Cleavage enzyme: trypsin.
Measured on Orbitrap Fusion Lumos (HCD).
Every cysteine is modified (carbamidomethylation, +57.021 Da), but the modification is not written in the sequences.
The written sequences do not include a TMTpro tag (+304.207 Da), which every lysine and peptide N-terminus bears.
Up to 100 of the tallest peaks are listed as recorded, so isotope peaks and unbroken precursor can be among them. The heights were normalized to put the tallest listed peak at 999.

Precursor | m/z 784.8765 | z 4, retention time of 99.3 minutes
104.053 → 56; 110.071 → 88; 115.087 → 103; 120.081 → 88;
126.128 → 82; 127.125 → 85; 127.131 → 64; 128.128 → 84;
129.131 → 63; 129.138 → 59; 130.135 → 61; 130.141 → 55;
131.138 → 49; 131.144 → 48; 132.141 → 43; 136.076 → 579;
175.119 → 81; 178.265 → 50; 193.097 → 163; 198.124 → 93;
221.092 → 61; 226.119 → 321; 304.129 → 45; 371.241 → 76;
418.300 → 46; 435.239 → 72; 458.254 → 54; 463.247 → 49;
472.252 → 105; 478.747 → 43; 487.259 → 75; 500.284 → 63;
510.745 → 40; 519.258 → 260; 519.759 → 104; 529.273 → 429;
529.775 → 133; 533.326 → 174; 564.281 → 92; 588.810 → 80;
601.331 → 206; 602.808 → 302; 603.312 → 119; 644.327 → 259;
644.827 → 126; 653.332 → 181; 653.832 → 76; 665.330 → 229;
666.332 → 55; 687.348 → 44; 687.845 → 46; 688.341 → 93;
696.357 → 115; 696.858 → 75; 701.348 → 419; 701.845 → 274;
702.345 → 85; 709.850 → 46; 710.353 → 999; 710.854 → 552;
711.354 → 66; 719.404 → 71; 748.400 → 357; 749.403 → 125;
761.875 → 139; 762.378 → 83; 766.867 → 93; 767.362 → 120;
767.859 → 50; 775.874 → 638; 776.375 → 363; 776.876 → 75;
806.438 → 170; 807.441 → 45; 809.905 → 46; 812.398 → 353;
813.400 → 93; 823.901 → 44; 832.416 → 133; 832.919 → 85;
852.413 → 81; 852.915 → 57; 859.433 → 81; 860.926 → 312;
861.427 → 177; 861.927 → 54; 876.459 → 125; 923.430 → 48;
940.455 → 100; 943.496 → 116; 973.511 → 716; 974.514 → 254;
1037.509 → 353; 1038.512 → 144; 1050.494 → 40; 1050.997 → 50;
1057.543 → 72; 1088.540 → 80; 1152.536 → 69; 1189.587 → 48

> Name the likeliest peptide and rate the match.
LDWSHNFTNMLGYTDPQFTELM(+15.99)R (prob. 99%)

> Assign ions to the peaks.
* 104.053 = Imm-M
* 110.071 = Imm-H
* 120.081 = Imm-F
* 126.128 = tag reporter
* 127.125 = tag reporter
* 127.131 = tag reporter
* 128.128 = tag reporter
* 129.131 = tag reporter
* 129.138 = tag reporter
* 130.135 = tag reporter
* 130.141 = tag reporter
* 131.138 = tag reporter
* 131.144 = tag reporter
* 132.141 = tag reporter
* 136.076 = Imm-Y
* 175.119 = y1
* 193.097 = int. GY-CO
* 198.124 = int. PQ-CO
* 221.092 = int. GY
* 226.119 = int. PQ
* 371.241 = y3-CH4SO
* 418.300 = b1
* 435.239 = y3
* 463.247 = b5-H2O 2+
* 472.252 = b5 2+
* 487.259 = y8-CH4SO 2+
* 500.284 = y4-CH4SO
* 510.745 = y8-NH3 2+
* 519.258 = y8 2+
* 519.759 = y8 2+ iso1
* 529.273 = b6 2+
* 529.775 = b6 2+ iso1
* 533.326 = b2
* 564.281 = y4
* 601.331 = y5-CH4SO
* 602.808 = b7 2+
* 603.312 = b7 2+ iso1
* 644.327 = b8-H2O 2+
* 644.827 = b8-H2O 2+ iso1
* 653.332 = b8 2+
* 653.832 = b8 2+ iso1
* 665.330 = y5
* 666.332 = y5 iso1
* 701.348 = b9-H2O 2+
* 701.845 = b9-H2O 2+ iso1
* 702.345 = b9-H2O 2+ iso2
* 710.353 = b9 2+
* 710.854 = b9 2+ iso1
* 711.354 = b9 2+ iso2
* 719.404 = b3
* 748.400 = y6-CH4SO
* 749.403 = y6-CH4SO iso1
* 766.867 = b10-H2O 2+
* 767.362 = b10-NH3 2+
* 767.859 = b10-NH3 2+ iso1
* 775.874 = b10 2+
* 776.375 = b10 2+ iso1
* 776.876 = b10 2+ iso2
* 806.438 = b4
* 807.441 = b4 iso1
* 812.398 = y6
* 813.400 = y6 iso1
* 823.901 = b11-NH3 2+
* 832.416 = b11 2+
* 832.919 = b11 2+ iso1
* 852.413 = b12-NH3 2+
* 852.915 = b12-NH3 2+ iso1
* 860.926 = b12 2+
* 861.427 = b12 2+ iso1
* 861.927 = b12 2+ iso2
* 876.459 = y7-CH4SO
* 923.430 = y7-NH3
* 940.455 = y7
* 943.496 = b5
* 973.511 = y8-CH4SO
* 974.514 = y8-CH4SO iso1
* 1037.509 = y8
* 1038.512 = y8 iso1
* 1050.494 = b15 2+
* 1050.997 = b15 2+ iso1
* 1057.543 = b6
* 1088.540 = y9-CH4SO
* 1152.536 = y9
* 1189.587 = y10-CH4SO

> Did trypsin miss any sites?
Zero.

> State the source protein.
Citrate synthase, mitochondrial (Cs, Q9CZU6), residues 234 to 256 (shared; other genes: 1).

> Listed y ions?
y1, y3, y4, y5, y6, y7, y8 and y9.

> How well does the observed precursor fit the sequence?
Compared with the calculated m/z (784.8761), the error amounts to +0.4 ppm.